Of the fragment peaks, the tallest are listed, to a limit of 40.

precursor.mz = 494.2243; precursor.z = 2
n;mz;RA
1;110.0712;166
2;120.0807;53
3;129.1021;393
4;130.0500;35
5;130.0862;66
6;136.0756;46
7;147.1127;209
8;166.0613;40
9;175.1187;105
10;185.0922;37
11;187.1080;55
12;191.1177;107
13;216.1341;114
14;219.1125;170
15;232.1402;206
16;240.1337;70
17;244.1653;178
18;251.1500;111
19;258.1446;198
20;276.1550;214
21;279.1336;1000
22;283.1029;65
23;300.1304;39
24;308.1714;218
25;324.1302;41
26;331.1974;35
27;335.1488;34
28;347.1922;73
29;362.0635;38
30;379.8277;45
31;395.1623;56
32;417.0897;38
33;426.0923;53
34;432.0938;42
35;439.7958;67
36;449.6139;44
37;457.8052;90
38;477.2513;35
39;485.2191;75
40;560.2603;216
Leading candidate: QGNQPQC(+57.02)R, probability 65%
Precursor neutral mass: 986.434 Da
Peak identities: 175.1187 -> y1+; 283.1029 -> b3-NH3+; 300.1304 -> b3+; 335.1488 -> y2+; 485.2191 -> parent-H2O++; 560.2603 -> y4+

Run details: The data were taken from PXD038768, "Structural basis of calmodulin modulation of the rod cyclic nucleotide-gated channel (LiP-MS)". The analysed material came from Bos taurus. Enzymatic digestion was performed using trypsin. Recorded with HCD fragmentation (instrument: Orbitrap Exploris 480).